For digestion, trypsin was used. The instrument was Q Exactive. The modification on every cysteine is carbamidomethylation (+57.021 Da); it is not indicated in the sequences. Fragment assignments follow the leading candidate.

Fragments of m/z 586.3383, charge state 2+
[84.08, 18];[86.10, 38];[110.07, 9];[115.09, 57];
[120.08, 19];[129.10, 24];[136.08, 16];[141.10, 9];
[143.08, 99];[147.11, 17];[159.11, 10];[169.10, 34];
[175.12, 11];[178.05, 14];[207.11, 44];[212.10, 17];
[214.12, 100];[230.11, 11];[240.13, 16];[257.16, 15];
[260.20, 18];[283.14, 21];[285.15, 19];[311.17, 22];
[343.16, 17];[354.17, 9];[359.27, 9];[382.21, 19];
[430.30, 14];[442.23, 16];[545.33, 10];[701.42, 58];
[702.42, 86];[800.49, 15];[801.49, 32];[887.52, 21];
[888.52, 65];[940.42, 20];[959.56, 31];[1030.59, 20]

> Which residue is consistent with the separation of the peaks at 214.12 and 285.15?
Gap 71.03: alanine (A), residue mass 71.04.

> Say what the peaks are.
- imm. K-NH3, 84.08
- imm. L/I, 86.10
- a2, 115.09
- y1-H2O, 129.10
- b2, 143.08
- y1, 147.11
- int. AAS-H2O, 212.10
- b3, 214.12
- int. AAS, 230.11
- a4, 257.16
- y2, 260.20
- b4, 285.15
- int. GVDA, 343.16
- b5-H2O, 354.17
- y3, 359.27
- y4, 430.30
- y5, 545.33
- y7, 701.42
- y8, 800.49
- y9, 887.52

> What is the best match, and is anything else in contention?
AAAASVGVDAVLK (prob. 99%)